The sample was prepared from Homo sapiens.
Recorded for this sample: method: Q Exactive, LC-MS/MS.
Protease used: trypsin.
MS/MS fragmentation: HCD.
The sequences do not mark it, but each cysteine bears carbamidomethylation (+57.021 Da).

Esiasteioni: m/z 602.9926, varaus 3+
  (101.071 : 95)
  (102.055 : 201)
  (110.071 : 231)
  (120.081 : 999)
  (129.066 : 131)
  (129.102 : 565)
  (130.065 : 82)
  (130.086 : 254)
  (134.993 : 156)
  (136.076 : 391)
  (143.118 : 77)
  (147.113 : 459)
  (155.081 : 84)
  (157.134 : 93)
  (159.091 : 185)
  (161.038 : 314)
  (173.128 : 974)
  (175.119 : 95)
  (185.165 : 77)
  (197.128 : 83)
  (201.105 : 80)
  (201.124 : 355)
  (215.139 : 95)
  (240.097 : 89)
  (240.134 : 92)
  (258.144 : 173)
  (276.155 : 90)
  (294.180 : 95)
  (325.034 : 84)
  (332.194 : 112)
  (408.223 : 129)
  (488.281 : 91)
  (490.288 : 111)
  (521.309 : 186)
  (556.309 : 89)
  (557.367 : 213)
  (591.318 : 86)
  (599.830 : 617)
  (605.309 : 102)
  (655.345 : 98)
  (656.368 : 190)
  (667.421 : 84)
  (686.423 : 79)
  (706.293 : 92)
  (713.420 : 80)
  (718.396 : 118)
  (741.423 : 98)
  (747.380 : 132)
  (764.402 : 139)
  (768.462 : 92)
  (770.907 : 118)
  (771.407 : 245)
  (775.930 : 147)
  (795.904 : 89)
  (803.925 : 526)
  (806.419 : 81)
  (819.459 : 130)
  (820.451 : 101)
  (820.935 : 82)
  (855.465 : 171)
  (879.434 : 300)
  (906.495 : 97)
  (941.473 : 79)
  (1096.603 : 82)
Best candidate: SLIDRGVNFSLDTIEK
Assignment confidence: 99%
Calculated monoisotopic mass: 1805.9523 Da; From protein: Cerebral dopamine neurotrophic factor (CDNF, Q49AH0); Position in protein: 50-65; Organism: Homo sapiens; Observed mass: 1805.956 Da
Fragment assignments: imm(F) at 120.081, a2 at 173.128, y1-H2O at 129.102, y14++ at 803.925, y1 at 147.113, b2 at 201.124, y1-NH3 at 130.086, imm(E) at 102.055, y2-H2O at 258.144, b8 at 855.465, y13++ at 747.380, y6 at 718.396, y4 at 490.288, y5 at 605.309, b7 at 741.423, y2 at 276.155